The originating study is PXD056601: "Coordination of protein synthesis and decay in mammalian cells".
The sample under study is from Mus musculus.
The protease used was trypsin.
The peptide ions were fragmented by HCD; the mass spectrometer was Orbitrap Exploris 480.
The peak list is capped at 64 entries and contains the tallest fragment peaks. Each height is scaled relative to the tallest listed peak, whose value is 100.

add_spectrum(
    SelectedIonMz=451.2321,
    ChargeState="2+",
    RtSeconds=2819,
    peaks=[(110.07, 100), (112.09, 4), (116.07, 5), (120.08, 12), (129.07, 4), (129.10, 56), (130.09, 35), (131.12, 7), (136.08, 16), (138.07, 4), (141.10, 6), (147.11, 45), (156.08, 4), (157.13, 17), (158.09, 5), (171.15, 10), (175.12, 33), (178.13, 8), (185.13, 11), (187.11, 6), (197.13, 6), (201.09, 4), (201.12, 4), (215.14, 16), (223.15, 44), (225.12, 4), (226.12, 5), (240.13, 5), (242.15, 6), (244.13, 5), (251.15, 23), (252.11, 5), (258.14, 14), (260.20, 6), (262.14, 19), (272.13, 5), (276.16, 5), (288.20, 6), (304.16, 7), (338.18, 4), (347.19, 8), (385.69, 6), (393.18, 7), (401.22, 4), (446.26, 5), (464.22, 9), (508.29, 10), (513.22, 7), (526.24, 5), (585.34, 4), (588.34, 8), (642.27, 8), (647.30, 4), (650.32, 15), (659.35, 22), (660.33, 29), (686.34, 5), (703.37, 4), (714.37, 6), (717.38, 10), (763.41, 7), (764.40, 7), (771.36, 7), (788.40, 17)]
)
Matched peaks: 147.11: y1 +K, 262.14: y2 +D, 393.18: y3 +M, 464.22: y4 +A, 650.32: y6 +SV, 763.41: y7 +I, 251.15: b2 +HI, 338.18: b3 +S, 508.29: b5 +VA, 129.10: y1-H2O, 130.09: y1-NH3, 244.13: y2-H2O, 223.15: a2, 187.11: internal-SV, 201.12: internal-IS, 240.13: internal-SVA-H2O, 258.14: internal-SVA, 110.07: Imm-H
Sequences that fit:
- HISVAMDK isolated at M+1 (good)
- HNNFEIK (speculative)
Calculated mass: 899.4535 Da
Order not fixed by the main ion series: none